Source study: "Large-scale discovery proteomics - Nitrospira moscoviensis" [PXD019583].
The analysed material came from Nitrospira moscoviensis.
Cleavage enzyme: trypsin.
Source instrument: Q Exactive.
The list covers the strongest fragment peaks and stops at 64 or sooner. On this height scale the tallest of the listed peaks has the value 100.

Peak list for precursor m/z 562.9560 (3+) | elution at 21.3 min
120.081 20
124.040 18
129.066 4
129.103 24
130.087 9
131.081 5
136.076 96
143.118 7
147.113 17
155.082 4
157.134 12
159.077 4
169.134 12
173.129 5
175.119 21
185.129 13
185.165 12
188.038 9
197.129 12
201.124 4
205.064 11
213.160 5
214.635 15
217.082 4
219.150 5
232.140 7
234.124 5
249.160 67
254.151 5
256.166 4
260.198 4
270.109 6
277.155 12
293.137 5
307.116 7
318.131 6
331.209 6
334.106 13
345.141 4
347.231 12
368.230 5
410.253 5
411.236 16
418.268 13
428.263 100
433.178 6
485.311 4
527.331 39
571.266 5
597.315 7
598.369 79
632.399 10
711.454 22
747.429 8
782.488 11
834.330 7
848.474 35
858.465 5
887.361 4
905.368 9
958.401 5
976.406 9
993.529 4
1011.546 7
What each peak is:
m/z 175.119: y1 +R
m/z 232.140: y2 +G
m/z 331.209: y3 +V
m/z 428.263: y4 +P
m/z 214.635: y4^2+
m/z 527.331: y5 +V
m/z 598.369: y6 +A
m/z 711.454: y7 +I
m/z 782.488: y8 +A
m/z 205.064: b2 +GM[Oxidation]
m/z 334.106: b3 +E
m/z 433.178: b4 +V
m/z 834.330: b8
m/z 905.368: b9 +A
m/z 976.406: b10 +A
m/z 410.253: y4-18
m/z 411.236: y4-17
m/z 270.109: b3-64
m/z 887.361: b9-18
m/z 958.401: b10-18
m/z 129.066: GA internal
m/z 131.081: TG-28 internal
m/z 157.134: AI-28 internal
m/z 159.077: TG internal
m/z 169.134: VP-28 internal
m/z 185.129: AI internal
m/z 197.129: VP internal
m/z 217.082: DT internal
m/z 254.151: PVG internal
m/z 256.166: AAI internal
m/z 345.141: QDT internal
Ranking:
  GM[Oxidation]EVQDTGAAIAVPVGR - almost certain, 99%
Mods: oxidation on M2; Molecular formula: C70H119N21O25S; Monoisotopic mass: 1685.8407 Da; Precursor error: +3.3 ppm; Matched intensity: 51%; Bonds covered: 12 of 16; Protein match: ATP synthase subunit beta (atpD, A0A0K2G7Z8); Residues whose order the peaks leave open: G1-M2, Q5-G8